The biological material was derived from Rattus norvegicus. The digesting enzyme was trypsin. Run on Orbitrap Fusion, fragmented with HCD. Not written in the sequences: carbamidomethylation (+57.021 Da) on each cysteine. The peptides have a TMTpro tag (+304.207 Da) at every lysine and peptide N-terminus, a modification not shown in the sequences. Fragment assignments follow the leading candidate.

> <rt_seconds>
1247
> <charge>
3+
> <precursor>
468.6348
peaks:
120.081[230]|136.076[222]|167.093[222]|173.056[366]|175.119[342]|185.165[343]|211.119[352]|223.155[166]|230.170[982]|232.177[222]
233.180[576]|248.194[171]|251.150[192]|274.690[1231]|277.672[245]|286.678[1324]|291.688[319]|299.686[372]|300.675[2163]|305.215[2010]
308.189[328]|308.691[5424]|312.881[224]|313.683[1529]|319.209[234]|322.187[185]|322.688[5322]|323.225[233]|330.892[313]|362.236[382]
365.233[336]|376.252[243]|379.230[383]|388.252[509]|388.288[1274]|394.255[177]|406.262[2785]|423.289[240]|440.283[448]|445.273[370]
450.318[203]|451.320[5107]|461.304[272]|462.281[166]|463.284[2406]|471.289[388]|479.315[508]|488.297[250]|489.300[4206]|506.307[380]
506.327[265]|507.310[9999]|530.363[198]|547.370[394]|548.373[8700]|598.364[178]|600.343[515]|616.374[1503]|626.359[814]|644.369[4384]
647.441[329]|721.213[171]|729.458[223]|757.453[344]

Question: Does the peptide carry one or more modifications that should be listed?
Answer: No, none to report.

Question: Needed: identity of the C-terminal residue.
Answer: K (lysine).

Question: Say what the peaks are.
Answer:
451.320: y1
548.373: y2
274.690: y2^2
647.441: y3
406.262: b1
507.310: b2
644.369: b3
322.688: b3^2
757.453: b4
379.230: b4^2
530.363: y2-H2O
489.300: b2-H2O
626.359: b3-H2O
313.683: b3-H2O^2
479.315: a2
616.374: a3
729.458: a4
223.155: int. HL-CO
251.150: int. HL
305.215: intact tag

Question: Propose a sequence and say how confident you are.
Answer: TTHLVPK
Estimated probability: 0.99

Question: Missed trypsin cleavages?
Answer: None.

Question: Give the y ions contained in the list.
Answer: y1, y2 and y3.

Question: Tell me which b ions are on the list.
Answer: b1, b2, b3 and b4.

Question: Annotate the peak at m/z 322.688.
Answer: m/z 322.688 is due to b3^2, that is, the first 3 residues (TTH), charge 2+.